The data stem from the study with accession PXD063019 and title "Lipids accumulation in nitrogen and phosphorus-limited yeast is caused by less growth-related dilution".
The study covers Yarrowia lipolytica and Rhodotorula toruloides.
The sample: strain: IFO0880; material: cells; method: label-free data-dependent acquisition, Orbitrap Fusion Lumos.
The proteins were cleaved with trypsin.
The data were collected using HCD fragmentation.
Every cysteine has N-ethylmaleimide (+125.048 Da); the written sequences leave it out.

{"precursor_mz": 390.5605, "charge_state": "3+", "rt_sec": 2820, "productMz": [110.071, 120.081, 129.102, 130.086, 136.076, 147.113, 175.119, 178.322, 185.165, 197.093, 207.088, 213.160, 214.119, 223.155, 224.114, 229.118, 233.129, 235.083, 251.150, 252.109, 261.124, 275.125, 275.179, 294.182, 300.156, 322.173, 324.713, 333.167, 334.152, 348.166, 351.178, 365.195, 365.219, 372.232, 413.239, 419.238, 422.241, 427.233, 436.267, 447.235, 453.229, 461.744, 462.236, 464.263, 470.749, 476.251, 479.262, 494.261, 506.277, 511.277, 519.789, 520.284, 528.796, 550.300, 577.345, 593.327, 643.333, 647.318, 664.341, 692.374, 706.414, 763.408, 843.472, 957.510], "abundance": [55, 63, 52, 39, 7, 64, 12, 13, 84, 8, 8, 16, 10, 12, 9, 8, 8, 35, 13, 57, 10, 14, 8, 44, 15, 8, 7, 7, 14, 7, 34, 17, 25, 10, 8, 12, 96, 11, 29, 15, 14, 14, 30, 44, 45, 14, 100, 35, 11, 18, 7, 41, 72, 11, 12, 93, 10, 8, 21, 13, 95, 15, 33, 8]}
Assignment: LVNHIVEAFK
Confidence: 99%
PTMs: none
Precursor mass error: -0.7 ppm
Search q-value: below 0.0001
Measured neutral mass: 1168.660 Da
Termini: one end was not made by the enzyme
Order taken from the database: none
Fragment annotation:
479.26	y8++
422.24	y7++
706.41	y6
593.33	y5
185.17	a2
528.80	y9++
147.11	y1
120.08	imm(F)
252.11	internal NH
110.07	imm(H)
129.10	y1-H2O
470.75	y8-NH3++
464.26	b4
294.18	y2
520.28	y9-NH3++
130.09	y1-NH3
494.26	y4
351.18	internal VNH
843.47	y7
436.27	a4
365.22	y3
365.20	internal NHI
213.16	b2
447.24	b4-NH3
300.16	internal VEA
476.25	y4-H2O
251.15	internal HI
577.35	b5
223.16	internal HI-CO
214.12	internal VN
224.11	internal NH-CO
413.24	y7-H2O++
229.12	internal VE
957.51	y8
519.79	y9-H2O++